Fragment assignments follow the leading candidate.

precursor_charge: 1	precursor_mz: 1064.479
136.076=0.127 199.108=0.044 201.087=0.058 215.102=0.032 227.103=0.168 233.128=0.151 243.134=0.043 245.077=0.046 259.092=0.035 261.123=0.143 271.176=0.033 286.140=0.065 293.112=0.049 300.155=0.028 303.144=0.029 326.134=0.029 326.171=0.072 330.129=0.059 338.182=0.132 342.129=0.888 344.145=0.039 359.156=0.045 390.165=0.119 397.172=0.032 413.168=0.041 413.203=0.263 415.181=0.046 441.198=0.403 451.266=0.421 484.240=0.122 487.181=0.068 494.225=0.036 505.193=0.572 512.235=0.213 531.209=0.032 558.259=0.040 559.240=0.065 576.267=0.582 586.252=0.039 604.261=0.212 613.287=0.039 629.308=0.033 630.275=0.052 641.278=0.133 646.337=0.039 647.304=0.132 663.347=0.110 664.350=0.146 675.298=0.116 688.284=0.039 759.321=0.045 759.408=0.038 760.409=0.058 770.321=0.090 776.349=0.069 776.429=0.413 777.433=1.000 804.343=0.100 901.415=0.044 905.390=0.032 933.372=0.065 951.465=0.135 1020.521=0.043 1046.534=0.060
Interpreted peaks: y8 901.415; b2 +YP 261.123; b3 +E 390.165; b4 +D 505.193; b5 +V 604.261; b6 +A 675.298; b7 +E 804.343; y2-H2O 243.134; b4-H2O 487.181; b5-H2O 586.252; a2 233.128; a5 576.267; a6 647.304; a7 776.349; int. DVA 286.140; int. VAE 300.155; int. EDV-H2O 326.134; int. AEE 330.129; int. PED 342.129; int. EDV 344.145; int. EDVA 415.181; int. PEDV 441.198; int. PEDVA 512.235; int. PEDVAE 641.278; Imm-Y 136.076
ID: YPEDVAEEL 99%
Modifications: none; Molecular formula: C47H69N9O19; Monoisotopic mass: 1063.4710 Da; Protein: Ezrin (EZR, P15311); Taxon: Homo sapiens

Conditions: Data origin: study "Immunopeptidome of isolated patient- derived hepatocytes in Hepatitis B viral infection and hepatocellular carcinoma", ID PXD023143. Species sampled: Homo sapiens. Sample conditions: extract: HLA-I bound peptides (immunoprecipitation). The peptides went into the measurement without being digested by a protease. For these measurements the instrument was Orbitrap Fusion Lumos and fragmentation was done by HCD.